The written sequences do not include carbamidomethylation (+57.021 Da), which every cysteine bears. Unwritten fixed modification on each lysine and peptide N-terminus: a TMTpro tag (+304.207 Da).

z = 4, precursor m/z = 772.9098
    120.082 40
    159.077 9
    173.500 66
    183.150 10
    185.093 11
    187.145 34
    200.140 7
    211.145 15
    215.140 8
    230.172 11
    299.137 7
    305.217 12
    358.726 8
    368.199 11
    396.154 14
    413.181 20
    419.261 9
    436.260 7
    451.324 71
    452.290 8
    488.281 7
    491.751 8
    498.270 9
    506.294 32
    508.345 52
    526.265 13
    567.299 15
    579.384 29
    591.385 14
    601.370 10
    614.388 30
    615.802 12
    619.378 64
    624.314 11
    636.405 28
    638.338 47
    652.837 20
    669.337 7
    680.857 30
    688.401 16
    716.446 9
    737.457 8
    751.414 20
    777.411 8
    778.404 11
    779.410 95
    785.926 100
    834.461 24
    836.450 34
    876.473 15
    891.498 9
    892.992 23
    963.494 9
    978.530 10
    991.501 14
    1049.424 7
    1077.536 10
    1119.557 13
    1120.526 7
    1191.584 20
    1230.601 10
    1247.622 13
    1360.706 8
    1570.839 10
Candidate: NSLCPSGGNILTPLLQQDCHQK, probability 0.99
Modified residues: only the fixed ones | Elemental formula: C119[13C]14H220N34[15N]4O41S2 | Calculated mass: 3087.6091 Da | Matched intensity: 63% | Source protein: CD81 antigen (Cd81, P35762) | Measured neutral mass: 3087.610 Da
Annotation:
y10 2+: 785.926
b4: 779.410
y1: 451.324
b3: 619.378
y11 2+: 836.450
internal LT-CO: 187.145
b2: 506.294
y8 2+: 680.857
y2: 579.384
y12 2+: 892.992
b9: 1191.584
internal PSGGN: 413.181
a4: 751.414
internal PL: 211.145
a3: 591.385
y5: 991.501
internal PSGGNI: 526.265
y7: 1247.622
y6: 1119.557
whole tag: 305.217
y7-NH3 2+: 615.802
y7 2+: 624.314
internal PS: 185.093
internal PL-CO: 183.150
y7-NH3: 1230.601
y10: 1570.839
b3-H2O: 601.370
b8: 1077.536
y3: 716.446
b1: 419.261
b6: 963.494
internal LT: 215.140
y10-NH3 2+: 777.411
y8: 1360.706
y3 2+: 358.726
internal PLLQ: 452.290
internal PSGG: 299.137
b2-H2O: 488.281

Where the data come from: Origin (species): Mus musculus. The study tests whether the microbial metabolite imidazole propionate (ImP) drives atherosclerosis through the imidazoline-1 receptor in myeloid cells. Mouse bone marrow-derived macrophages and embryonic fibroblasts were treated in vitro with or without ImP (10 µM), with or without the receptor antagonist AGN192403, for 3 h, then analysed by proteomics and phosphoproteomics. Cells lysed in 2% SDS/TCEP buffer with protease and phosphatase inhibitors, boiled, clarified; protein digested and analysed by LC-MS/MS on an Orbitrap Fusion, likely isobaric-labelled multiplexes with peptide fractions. The proteins underwent trypsin digestion. Mass spectrometer Orbitrap Fusion, fragmentation HCD.